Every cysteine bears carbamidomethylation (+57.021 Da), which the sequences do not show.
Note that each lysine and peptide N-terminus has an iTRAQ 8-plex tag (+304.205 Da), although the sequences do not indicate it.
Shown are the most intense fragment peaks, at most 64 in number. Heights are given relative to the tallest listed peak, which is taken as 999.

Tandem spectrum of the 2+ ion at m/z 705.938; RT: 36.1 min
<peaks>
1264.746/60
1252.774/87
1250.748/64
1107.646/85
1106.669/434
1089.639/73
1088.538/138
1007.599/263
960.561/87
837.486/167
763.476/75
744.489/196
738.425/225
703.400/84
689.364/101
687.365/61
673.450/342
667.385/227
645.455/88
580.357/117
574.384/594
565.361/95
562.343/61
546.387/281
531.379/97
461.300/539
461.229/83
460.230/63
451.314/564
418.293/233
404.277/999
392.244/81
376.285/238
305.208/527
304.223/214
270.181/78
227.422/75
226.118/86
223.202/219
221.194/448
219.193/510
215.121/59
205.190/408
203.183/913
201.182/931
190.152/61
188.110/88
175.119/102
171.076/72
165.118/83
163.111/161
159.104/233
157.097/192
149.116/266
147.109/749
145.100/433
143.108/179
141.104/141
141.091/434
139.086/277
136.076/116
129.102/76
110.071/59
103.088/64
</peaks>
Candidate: VGLVASEK
Chance of being right: 99%
PTMs: only the fixed ones | Formula: C49[13C]14H111N15[15N]2O18 | Calculated mass: 1409.8703 Da | Bond coverage: 7 of 7 | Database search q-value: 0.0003 | Source protein: Glucosylceramidase (GBA1, A0A8C2N4S9) | Observed mass: 1409.861 Da | Residues the ladder does not order: none
Explained peaks: 451.314 y1, 580.357 y2, 667.385 y3, 738.425 y4, 837.486 y5, 1007.599 y7, 404.277 b1, 461.300 b2, 574.384 b3, 673.450 b4, 744.489 b5, 960.561 b7, 562.343 y2-H2O, 376.285 a1, 546.387 a3, 645.455 a4, 270.181 int. GLV, 305.208 whole tag

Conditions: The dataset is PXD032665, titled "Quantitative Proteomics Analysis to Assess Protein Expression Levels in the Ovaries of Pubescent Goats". organism=Capra hircus. Sample details: strain: Anhui white goat; material: ovary; itraq mix: prepubertal and pubertal ovaries. Cleaved with trypsin. What were the spectra measured on? Q Exactive HF.